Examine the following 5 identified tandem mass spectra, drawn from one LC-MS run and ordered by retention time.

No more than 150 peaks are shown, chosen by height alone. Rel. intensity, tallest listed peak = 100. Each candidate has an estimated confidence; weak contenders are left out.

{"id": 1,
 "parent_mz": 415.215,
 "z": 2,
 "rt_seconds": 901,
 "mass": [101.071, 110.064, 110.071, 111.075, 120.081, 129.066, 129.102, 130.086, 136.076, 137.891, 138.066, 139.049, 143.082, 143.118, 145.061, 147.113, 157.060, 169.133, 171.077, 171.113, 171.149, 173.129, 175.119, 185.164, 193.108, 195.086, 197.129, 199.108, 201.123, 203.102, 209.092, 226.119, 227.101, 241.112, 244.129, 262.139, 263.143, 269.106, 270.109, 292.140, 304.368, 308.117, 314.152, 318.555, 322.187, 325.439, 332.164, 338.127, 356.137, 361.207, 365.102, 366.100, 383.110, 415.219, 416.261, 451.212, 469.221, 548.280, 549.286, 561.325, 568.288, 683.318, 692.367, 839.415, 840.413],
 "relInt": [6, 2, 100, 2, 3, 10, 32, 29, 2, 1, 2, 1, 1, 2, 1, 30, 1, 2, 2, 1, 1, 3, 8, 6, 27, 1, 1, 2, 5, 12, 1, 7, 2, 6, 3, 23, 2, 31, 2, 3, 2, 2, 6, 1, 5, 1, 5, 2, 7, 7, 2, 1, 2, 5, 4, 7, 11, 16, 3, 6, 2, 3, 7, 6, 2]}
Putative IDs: {"HM(+15.99)ALVDK": "85%"}
Modified residues: oxidation on M2
Molecular formula: C35H60N10O11S
Share of listed intensity explained: 55%
Bond coverage: 5 of 6
Protein: Exocyst complex component Sec6 (PCOR1329_LOCUS75563, A0ABN9XD01)
Protein positions: 54-60
Peak labels:
m/z 147.113: y(1)
m/z 262.139: y(2)
m/z 361.207: y(3)
m/z 692.367: y(6)
m/z 356.137: b(3)
m/z 469.221: b(4)
m/z 568.288: b(5)
m/z 683.318: b(6)
m/z 129.102: y(1)-H2O
m/z 130.086: y(1)-NH3
m/z 244.129: y(2)-H2O
m/z 292.140: b(3)-CH4SO
m/z 338.127: b(3)-H2O
m/z 451.212: b(4)-H2O
m/z 332.164: int. M(+15.99)AL
m/z 110.071: imm H
m/z 111.075: imm H isotope
m/z 263.143: y(2) isotope

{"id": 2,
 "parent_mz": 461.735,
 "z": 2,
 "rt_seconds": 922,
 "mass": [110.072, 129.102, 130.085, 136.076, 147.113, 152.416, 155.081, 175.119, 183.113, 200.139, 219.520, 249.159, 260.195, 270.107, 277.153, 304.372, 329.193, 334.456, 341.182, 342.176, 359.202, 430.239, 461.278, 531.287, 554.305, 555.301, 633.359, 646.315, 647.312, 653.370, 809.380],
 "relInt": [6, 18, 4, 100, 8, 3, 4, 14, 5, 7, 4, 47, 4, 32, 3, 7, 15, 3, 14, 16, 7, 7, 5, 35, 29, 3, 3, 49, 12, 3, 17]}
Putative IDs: {"LYDTAPSR": "95%"}
Modified residues: none
Molecular formula: C40H63N11O14
Share of listed intensity explained: 61%
Bond coverage: 6 of 7
Protein: carnosine N-methyltransferase (PCOR1329_LOCUS43425, A0ABN9TY69)
Protein positions: 259-266
Peak labels:
m/z 175.119: y(1)
m/z 359.202: y(3)
m/z 430.239: y(4)
m/z 531.287: y(5)
m/z 646.315: y(6)
m/z 809.380: y(7)
m/z 277.153: b(2)
m/z 342.176: y(3)-NH3
m/z 249.159: a(2)
m/z 136.076: imm Y

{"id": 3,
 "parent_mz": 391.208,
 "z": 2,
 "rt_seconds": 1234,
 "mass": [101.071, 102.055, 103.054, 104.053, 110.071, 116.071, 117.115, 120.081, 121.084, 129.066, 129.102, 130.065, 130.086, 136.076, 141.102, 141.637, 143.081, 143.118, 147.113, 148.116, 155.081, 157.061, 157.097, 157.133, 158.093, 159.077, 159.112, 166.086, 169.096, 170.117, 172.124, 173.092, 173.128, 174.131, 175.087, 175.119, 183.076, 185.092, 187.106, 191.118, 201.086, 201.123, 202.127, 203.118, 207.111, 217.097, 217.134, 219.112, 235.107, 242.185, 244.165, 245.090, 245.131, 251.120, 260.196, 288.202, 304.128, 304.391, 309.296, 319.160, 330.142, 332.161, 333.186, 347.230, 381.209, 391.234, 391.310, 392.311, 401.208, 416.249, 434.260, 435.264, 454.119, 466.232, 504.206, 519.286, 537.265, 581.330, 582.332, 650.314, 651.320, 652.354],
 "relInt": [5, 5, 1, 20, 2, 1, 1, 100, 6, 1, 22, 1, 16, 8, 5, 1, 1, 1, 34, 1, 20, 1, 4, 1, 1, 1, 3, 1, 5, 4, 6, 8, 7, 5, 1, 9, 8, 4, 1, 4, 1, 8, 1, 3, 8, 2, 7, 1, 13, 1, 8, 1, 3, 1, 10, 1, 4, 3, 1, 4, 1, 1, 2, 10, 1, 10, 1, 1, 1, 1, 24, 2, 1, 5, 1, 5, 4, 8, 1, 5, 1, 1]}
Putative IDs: {"EAFSSLK": "85%"}
Modified residues: none
Molecular formula: C35H56N8O12
Share of listed intensity explained: 62%
Bond coverage: 5 of 6
Protein: SecA family profile domain-containing protein (PCOR1329_LOCUS61387, A0ABN9VXD9)
Protein positions: 344-350
Peak labels:
m/z 147.113: y(1)
m/z 260.196: y(2)
m/z 347.230: y(3)
m/z 434.260: y(4)
m/z 581.330: y(5)
m/z 201.086: b(2)
m/z 129.102: y(1)-H2O
m/z 130.086: y(1)-NH3
m/z 242.185: y(2)-H2O
m/z 416.249: y(4)-H2O
m/z 183.076: b(2)-H2O
m/z 330.142: b(3)-H2O
m/z 504.206: b(5)-H2O
m/z 102.055: a(1)
m/z 173.092: a(2)
m/z 173.128: int. SL-CO
m/z 191.118: int. AF-CO
m/z 201.123: int. SL
m/z 207.111: int. FS-CO
m/z 217.097: int. FS-H2O
m/z 219.112: int. AF
m/z 235.107: int. FS
m/z 120.081: imm F
m/z 121.084: imm F isotope
m/z 148.116: y(1) isotope
m/z 202.127: int. SL isotope
m/z 435.264: y(4) isotope
m/z 582.332: y(5) isotope

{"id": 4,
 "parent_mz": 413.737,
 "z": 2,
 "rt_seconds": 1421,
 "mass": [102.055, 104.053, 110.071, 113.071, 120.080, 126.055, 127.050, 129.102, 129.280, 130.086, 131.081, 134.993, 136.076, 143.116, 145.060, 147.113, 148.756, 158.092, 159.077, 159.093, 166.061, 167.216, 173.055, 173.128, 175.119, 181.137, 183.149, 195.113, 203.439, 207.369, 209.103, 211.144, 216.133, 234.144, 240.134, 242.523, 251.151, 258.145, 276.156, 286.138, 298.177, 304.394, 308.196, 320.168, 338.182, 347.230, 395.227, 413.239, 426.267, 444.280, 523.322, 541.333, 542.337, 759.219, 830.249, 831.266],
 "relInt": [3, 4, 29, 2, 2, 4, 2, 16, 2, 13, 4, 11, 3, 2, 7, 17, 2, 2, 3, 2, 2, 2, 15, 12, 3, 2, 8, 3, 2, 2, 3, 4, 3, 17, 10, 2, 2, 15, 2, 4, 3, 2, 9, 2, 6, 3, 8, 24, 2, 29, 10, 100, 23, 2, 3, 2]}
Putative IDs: {"DGLPPISK": "95%"}
Modified residues: none
Molecular formula: C37H63N9O12
Share of listed intensity explained: 66%
Bond coverage: 6 of 7
Protein: RanBP2-type domain-containing protein (PCOR1329_LOCUS40265, A0ABN9TMK3)
Protein positions: 230-237
Peak labels:
m/z 147.113: y(1)
m/z 234.144: y(2)
m/z 347.230: y(3)
m/z 444.280: y(4)
m/z 541.333: y(5)
m/z 173.055: b(2)
m/z 286.138: b(3)
m/z 129.102: y(1)-H2O
m/z 130.086: y(1)-NH3
m/z 216.133: y(2)-H2O
m/z 426.267: y(4)-H2O
m/z 523.322: y(5)-H2O
m/z 145.060: a(2)
m/z 258.145: a(3)
m/z 183.149: int. LP-CO
m/z 195.113: int. PP
m/z 211.144: int. LP
m/z 298.177: int. PIS
m/z 308.196: int. LPP
m/z 395.227: int. PPIS
m/z 542.337: y(5) isotope

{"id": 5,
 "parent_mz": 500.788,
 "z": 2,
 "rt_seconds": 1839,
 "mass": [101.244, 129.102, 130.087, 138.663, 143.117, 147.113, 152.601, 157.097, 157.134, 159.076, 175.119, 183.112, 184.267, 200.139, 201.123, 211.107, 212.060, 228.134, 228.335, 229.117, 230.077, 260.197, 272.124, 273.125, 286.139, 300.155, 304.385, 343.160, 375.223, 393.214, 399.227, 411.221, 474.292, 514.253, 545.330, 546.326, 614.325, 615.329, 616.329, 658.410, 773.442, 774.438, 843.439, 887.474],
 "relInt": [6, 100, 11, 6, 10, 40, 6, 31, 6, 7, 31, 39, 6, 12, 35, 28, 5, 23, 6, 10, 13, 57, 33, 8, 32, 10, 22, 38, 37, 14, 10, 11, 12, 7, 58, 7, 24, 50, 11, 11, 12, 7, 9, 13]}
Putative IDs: {"LNDIAVDLK": "99%"}
Modified residues: none
Molecular formula: C44H77N11O15
Share of listed intensity explained: 54%
Bond coverage: 8 of 8
Protein: CCT-eta (PCOR1329_LOCUS71516, A0ABN9WXP4)
Protein positions: 138-146
Peak labels:
m/z 147.113: y(1)
m/z 260.197: y(2)
m/z 375.223: y(3)
m/z 474.292: y(4)
m/z 545.330: y(5)
m/z 658.410: y(6)
m/z 773.442: y(7)
m/z 887.474: y(8)
m/z 228.134: b(2)
m/z 343.160: b(3)
m/z 129.102: y(1)-H2O
m/z 130.087: y(1)-NH3
m/z 211.107: b(2)-NH3
m/z 200.139: a(2)
m/z 286.139: int. AVD
m/z 300.155: int. DIA
m/z 399.227: int. DIAV

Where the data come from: The sample under study is from Prorocentrum donghaiense. Conditions of this sample: material: cells (field phytoplankton); setting: coastal sea, dinoflagellate bloom area; extract: tryptic peptides, high-pH reversed-phase fraction. The digestion used trypsin. Spectra were recorded on Q Exactive HF using HCD fragmentation.